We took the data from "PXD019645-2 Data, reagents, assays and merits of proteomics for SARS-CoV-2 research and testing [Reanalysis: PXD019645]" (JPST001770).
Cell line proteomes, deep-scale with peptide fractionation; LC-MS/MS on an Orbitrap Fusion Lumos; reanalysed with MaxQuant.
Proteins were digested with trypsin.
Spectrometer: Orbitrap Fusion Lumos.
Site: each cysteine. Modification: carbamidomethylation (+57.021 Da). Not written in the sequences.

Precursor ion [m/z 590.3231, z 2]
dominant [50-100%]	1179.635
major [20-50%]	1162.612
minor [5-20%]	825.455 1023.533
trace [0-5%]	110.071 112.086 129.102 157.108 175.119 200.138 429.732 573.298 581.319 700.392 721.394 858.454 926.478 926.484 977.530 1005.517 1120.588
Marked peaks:
y1: 175.119
y5: 700.392
y7: 926.484
y8: 1023.533
b6: 721.394
b7: 858.454
b7 2+: 429.732
b8: 1005.517
y1-H2O: 157.108
a8: 977.530
parent-H2O 2+: 581.319
parent: 1179.635
immonium H: 110.071
immonium R-NH3: 112.086
Top hit: RPPEIQHFR
P(correct): 99%
Close rivals: none
PTMs: none; Molecular formula: C53H82N18O13; Calculated monoisotopic mass: 1178.6309 Da; Error: +0.7 ppm; Intensity explained: 79%; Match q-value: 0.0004; Neutral mass: 1178.632 Da